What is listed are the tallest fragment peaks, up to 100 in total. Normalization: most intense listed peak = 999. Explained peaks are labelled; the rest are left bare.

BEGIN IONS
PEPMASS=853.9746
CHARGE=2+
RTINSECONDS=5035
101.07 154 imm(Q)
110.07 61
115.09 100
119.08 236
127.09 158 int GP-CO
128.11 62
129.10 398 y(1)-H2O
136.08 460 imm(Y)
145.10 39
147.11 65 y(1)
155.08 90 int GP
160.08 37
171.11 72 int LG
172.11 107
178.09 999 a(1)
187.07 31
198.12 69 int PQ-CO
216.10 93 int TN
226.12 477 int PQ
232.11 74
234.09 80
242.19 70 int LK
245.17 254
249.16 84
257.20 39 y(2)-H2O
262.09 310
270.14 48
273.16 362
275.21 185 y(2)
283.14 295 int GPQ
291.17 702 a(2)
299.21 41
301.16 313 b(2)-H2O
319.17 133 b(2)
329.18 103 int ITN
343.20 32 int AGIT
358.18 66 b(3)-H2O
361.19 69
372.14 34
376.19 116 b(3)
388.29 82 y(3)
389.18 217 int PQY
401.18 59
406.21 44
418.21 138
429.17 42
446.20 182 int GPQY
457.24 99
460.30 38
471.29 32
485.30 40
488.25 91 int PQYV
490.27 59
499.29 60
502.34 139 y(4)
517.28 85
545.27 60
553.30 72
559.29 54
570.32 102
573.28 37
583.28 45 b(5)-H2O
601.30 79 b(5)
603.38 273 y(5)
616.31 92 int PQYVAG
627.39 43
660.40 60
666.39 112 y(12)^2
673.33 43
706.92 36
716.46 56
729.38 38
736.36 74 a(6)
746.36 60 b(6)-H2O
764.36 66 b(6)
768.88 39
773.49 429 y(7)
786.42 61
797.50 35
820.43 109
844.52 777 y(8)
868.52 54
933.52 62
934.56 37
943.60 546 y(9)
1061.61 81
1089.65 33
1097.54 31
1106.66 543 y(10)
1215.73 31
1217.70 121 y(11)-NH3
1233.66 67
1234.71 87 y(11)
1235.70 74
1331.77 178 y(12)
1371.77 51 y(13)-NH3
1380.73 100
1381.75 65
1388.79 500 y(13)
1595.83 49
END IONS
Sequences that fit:
- [+42.0106]-YLGPQYVAGITNLKK | 99%
Calculated mass: 1705.9403 Da; Error: -3.3 ppm; From protein: Lactotransferrin (LTF, P02788); Taxon: Homo sapiens; Residues the ladder does not order: Y1-L2, G9-I10

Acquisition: Taxonomy: Homo sapiens. Protease: trypsin. The method of fragmentation was HCD.